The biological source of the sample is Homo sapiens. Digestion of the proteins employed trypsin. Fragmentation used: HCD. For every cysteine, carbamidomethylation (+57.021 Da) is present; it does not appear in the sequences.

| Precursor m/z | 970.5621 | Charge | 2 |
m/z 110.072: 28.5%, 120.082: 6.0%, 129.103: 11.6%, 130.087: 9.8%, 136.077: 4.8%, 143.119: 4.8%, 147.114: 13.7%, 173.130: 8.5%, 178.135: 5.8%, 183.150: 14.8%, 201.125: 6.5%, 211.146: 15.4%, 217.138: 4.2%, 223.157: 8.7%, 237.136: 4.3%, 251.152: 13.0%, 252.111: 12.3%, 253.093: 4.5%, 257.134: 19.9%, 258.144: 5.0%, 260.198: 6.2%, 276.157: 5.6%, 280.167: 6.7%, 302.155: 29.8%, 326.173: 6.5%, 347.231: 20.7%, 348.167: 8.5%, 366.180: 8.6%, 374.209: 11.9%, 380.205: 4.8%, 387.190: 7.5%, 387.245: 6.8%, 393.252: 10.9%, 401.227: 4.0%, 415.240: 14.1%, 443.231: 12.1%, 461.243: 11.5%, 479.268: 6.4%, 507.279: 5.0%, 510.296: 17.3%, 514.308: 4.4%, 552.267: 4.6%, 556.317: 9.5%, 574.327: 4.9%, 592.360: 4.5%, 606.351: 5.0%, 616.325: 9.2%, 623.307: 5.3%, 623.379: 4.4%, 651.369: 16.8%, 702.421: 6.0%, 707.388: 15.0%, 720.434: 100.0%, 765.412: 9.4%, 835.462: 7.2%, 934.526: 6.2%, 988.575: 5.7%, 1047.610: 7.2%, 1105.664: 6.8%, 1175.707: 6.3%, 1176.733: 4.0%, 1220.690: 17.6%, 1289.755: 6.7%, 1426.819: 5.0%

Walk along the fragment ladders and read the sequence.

The precursor's neutral mass is 1939.110 Da, given m/z 970.5621 and charge 2+.

The y-ion series, read from the C-terminus, with a start of 19.018 (water plus a proton):
y1 147.114: +128.096 = K
y2 260.198: +113.084 = L/I
y3 347.231: +87.033 = S
y4 510.296: +163.065 = Y
y5 623.379: +113.083 = L/I
y6 720.434: +97.055 = P
y7 835.462: +115.028 = D
y8 934.526: +99.064 = V
y9 1047.610: +113.084 = L/I
y10 1175.707: +128.097 = K
y11 1289.755: +114.048 = N
y12 1426.819: +137.064 = H
Interval from the last y ion to the full peptide (MH+): 513.30 = a stretch of undetermined residues

b ladder as read from the N-terminus, with a proton (1.007) as the base:
b? 302.155: +301.148 = a stretch of undetermined residues
b? 415.240: +113.085 = L/I
b? 514.308: +99.068 = V
b? 651.369: +137.061 = H
b? 765.412: +114.043 = N
b? 1105.664: +340.252 = a stretch of undetermined residues
b? 1220.690: +115.026 = D

The steps fix {301.148}LVHNKLVDPLYSLK, where a mass stands for residues that they leave open. Any L could be I.

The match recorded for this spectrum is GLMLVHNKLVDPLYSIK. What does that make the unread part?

301.148: GLM, 301.146 by calculation
The peptide's calculated mass is 1939.096 Da.

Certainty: high, 99%
Fragment matches: Imm-H at 110.072, y1-H2O at 129.103, y1-NH3 at 130.087, Imm-Y at 136.077, a2 at 143.119, y1 at 147.114, int SI-CO at 173.130, int PL-CO at 183.150, int SI at 201.125, int PL at 211.146, int VH at 237.136, int HN at 252.111, y2 at 260.198, b3 at 302.155, int DPL at 326.173, y3 at 347.231, int PLY at 374.209, int HNK at 380.205, a4 at 387.245, b4 at 415.240, int PLYS at 461.243, y4 at 510.296, b5 at 514.308, int PLYSI at 574.327, y5-NH3 at 606.351, y5 at 623.379, b6 at 651.369, y6-H2O at 702.421, y6 at 720.434, b7 at 765.412, y7 at 835.462, y8 at 934.526, b9-H2O at 988.575, y9 at 1047.610, b10 at 1105.664, y10 at 1175.707, b11 at 1220.690, y11 at 1289.755, y12 at 1426.819